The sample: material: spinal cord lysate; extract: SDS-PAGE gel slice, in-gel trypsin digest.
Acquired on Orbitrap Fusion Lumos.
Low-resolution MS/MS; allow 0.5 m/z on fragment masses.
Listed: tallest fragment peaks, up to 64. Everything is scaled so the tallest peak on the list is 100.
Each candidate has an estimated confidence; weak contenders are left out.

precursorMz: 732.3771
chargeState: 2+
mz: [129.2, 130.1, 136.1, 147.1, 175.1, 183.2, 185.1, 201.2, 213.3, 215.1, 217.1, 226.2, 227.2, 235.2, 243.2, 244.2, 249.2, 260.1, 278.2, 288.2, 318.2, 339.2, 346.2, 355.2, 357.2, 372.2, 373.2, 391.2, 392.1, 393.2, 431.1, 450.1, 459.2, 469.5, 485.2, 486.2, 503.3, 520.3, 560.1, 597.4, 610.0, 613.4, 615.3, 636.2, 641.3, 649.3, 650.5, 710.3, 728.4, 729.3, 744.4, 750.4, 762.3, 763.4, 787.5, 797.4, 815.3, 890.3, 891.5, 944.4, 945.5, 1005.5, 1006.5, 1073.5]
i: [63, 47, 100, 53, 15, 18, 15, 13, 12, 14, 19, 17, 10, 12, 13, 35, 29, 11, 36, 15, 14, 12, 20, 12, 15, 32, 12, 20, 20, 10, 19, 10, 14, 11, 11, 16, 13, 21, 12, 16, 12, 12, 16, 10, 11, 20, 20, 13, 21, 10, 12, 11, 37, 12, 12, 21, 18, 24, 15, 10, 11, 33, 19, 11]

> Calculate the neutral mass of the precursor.
1462.740 Da = 2 × (m/z − 1.00728).

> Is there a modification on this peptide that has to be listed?
Yes - ammonia loss on the N-terminus.

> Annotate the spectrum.
Y immonium 136.1 | y1-H2O 129.2 | y1 147.1 | y6 762.3 | y2 278.2 | y8 1005.5 | y7 890.3 | y4 520.3 | b7-H2O 797.4 | y3 391.2 | y5 649.3 | b3 346.2 | y8 iso1 1006.5 | a4 431.1 | b7 815.3 | b2 183.2 | y7 iso1 891.5 | b4 459.2 | a3 318.2 | y4-NH3 or y8^2+ 503.3 | y9^2+ 560.1 | y6-H2O 744.4 | y6 iso1 763.4 | y2-H2O 260.1 | b9 1073.5 | y10^2+ 641.3 | b8 944.4

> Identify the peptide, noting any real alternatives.
[-17.0265]-QAYIDKLEELMK
How sure: secure

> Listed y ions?
y1, y2, y3, y4, y5, y6, y7, y8, y9 and y10.